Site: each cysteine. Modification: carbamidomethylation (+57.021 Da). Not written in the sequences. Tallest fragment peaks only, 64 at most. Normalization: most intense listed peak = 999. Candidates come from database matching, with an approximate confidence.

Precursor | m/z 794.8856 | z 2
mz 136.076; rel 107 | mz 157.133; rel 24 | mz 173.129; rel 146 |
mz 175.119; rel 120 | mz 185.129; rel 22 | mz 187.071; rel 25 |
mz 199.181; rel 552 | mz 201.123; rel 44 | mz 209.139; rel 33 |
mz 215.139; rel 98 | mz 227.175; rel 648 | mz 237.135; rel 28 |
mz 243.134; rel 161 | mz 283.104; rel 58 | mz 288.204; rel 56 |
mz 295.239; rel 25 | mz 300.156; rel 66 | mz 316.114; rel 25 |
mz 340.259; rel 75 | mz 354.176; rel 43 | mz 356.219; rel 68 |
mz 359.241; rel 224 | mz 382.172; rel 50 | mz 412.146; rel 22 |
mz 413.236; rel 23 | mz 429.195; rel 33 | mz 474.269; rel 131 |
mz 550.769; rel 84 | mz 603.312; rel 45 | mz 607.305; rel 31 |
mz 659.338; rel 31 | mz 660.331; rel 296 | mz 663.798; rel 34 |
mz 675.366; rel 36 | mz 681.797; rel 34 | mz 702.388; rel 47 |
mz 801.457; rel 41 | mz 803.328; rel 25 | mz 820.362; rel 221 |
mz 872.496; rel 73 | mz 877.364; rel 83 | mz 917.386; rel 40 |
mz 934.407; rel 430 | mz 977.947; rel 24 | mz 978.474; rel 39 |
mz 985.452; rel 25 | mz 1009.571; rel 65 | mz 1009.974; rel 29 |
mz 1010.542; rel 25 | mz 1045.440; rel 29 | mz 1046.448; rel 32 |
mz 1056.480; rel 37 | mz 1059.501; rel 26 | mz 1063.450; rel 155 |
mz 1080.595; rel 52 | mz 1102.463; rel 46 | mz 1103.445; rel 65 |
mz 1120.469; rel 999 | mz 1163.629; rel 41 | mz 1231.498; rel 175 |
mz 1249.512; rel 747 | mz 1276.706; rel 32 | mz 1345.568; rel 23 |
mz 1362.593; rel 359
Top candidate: LLIEGENCGEDALR
Confidence in the match: 99%
Error: +0.2 ppm; Bonds covered: 12 of 13; Organism: Homo sapiens; Observed mass: 1587.757 Da; Peptide ends: one end was not made by the enzyme
Explained peaks: y1 = 175.119 | y2 = 288.204 | y3 = 359.241 | y4 = 474.269 | y5 = 603.312 | y6 = 660.331 | y7 = 820.362 | y8 = 934.407 | y9 = 1063.450 | y10 = 1120.469 | y11 = 1249.512 | y12 = 1362.593 | y12²⁺ = 681.797 | b2 = 227.175 | b3 = 340.259 | y7-NH3 = 803.328 | y8-NH3 = 917.386 | y9-H2O = 1045.440 | y10-H2O = 1102.463 | y10-NH3 = 1103.445 | y11-H2O = 1231.498 | y12-NH3 = 1345.568 | a2 = 199.181 | internal AL-CO = 157.133 | internal AL = 185.129 | internal EG = 187.071 | internal IE-CO = 215.139 | internal IE = 243.134 | internal IEG = 300.156 | internal EGE = 316.114 | internal LIE = 356.219 | internal LIEG = 413.236 | internal IEGE = 429.195 | y9-H2O isotope = 1046.448

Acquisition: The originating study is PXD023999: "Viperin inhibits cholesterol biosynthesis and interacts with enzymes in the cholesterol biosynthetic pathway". Source organism: Homo sapiens. Sample conditions: strain: HEK293T; material: cells; genotype: 3x-FLAG-viperin overexpression; treatment: anti-FLAG pull-down; extract: anti-FLAG immunoprecipitation. Proteolysis: trypsin. Instrument = Orbitrap Fusion; fragmentation = HCD.